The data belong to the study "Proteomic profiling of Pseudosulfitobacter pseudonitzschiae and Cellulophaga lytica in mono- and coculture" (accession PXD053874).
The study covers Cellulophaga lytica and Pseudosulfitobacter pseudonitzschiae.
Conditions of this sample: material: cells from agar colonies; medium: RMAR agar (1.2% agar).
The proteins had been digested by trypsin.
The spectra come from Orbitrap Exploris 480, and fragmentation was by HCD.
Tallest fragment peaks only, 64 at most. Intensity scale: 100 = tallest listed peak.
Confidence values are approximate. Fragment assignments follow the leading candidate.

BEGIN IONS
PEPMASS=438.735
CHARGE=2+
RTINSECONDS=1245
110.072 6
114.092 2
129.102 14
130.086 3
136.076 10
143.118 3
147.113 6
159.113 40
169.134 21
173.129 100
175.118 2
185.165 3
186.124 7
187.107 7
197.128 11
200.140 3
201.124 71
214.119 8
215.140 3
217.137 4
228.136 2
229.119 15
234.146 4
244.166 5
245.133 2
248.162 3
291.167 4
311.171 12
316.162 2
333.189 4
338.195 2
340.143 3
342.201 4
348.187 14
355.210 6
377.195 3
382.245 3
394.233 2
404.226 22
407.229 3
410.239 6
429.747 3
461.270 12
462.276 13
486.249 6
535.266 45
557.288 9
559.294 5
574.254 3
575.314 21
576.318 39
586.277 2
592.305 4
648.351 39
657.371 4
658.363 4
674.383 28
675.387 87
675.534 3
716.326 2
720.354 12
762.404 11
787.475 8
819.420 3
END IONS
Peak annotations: 201.124 a2+, 535.266 y5+, 648.351 y6+, 404.226 y4+, 229.119 b2+, 333.189 y3+, 342.201 b3+, 316.162 y3-NH3+, 175.118 y1+
Potential peptides: {"DIIMATGR": "95%"}
Elemental formula: C36H65N11O12S
Calculated mass: 875.4535 Da
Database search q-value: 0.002
Source protein: Malic protein NAD-binding protein (Celly_1875, F0RCK1)
Measured neutral mass: 875.455 Da